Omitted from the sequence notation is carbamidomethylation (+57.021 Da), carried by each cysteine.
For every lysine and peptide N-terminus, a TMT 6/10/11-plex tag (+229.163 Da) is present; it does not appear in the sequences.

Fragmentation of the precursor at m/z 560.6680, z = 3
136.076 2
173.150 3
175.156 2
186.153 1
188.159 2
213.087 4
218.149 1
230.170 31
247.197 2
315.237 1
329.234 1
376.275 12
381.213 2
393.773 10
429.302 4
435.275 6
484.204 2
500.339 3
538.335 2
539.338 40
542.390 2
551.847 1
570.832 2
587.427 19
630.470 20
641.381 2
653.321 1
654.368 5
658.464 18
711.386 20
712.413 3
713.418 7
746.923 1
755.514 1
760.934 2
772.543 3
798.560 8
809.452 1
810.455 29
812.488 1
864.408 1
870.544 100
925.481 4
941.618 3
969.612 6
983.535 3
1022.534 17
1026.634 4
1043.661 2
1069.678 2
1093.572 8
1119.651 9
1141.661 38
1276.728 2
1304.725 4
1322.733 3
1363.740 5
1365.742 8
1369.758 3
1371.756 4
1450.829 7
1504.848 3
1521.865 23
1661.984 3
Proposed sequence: KAPDVGDYK, probability 0.99
PTMs: only the fixed ones
Formula: C68[13C]12H129N14[15N]3O21
Calculated monoisotopic mass: 1678.9863 Da
Error: -2.4 ppm
Bonds covered: 8 of 8
Marked peaks: 870.544 [b4], 539.338 [y2], 1141.661 [b7], 230.170 [tag ion], 810.455 [y5], 630.470 [a2], 711.386 [y4], 587.427 [b1], 658.464 [b2], 1022.534 [y7], 376.275 [y1], 1093.572 [y8], 969.612 [b5], 654.368 [y3], 1026.634 [b6], 925.481 [y6], 213.087 [int PD], 1304.725 [b8], 941.618 [a5], 136.076 [immonium Y], 1276.728 [a8], 484.204 [int PDVGD], 755.514 [b3]

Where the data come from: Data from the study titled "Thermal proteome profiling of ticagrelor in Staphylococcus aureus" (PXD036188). Species of origin: Staphylococcus aureus. Conditions of this sample: tmt mix: ticagrelor doses and temperatures (2D thermal proteome profiling). Digestion: trypsin. Spectrometer: Q Exactive.